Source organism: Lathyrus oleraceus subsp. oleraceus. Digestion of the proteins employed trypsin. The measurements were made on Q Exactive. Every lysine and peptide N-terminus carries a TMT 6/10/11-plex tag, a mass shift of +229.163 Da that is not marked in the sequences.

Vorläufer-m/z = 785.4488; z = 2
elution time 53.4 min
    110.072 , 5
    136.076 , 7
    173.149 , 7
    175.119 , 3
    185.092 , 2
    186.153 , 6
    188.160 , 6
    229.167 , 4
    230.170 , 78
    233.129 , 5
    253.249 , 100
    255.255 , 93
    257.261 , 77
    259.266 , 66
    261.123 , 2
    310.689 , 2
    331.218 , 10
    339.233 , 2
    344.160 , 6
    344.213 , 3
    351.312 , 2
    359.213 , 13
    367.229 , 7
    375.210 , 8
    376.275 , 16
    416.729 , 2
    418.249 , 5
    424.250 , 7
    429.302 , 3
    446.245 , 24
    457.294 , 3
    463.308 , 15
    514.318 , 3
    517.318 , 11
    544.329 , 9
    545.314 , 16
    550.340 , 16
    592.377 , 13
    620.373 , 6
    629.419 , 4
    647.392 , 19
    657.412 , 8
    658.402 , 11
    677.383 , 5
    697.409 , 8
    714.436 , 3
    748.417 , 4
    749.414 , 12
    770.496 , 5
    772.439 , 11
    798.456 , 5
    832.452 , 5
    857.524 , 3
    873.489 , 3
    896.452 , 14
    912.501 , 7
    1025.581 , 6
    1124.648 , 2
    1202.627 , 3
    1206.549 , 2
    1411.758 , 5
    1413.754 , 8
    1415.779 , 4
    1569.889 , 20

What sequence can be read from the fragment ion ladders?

Neutral mass 1568.883 Da (precursor m/z 785.4488, 2+).

y series read C-terminus first; origin at water plus a proton (19.018):
y1 376.275: +357.257 = K(+229.16)
y2 463.308: +87.033 = S
y3 550.340: +87.032 = S
y4 697.409: +147.069 = F
y5 798.456: +101.047 = T
y6 912.501: +114.045 = N
y7 1025.581: +113.080 = L/I
y8 1124.648: +99.067 = V
Beyond the last y ion, up to the whole peptide (MH+): 445.24 = a gap consistent with C + L/I, or D + T, or E + S, after taking off the terminal +229.16

Stepping through the b ions from the N-terminus, beginning from a proton (1.007):
b1 359.213: +358.206 = E with the terminal +229.16
b2 446.245: +87.032 = S
b3 545.314: +99.069 = V
b4 658.402: +113.088 = L/I
b5 772.439: +114.037 = N
b6 873.489: +101.050 = T

Match = ESVLNTFSSK, mass (calc.) = 1568.882 Da. The steps do not tell L from I, so the letters chosen there are not shown by the ladders.

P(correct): 0.99
Fragment annotation:
376.275 → y1
463.308 → y2
550.340 → y3
697.409 → y4
798.456 → y5
912.501 → y6
1025.581 → y7
1124.648 → y8
359.213 → b1
446.245 → b2
545.314 → b3
658.402 → b4
772.439 → b5
873.489 → b6
331.218 → a1
418.249 → a2
517.318 → a3
1569.889 → precursor
230.170 → cleaved tag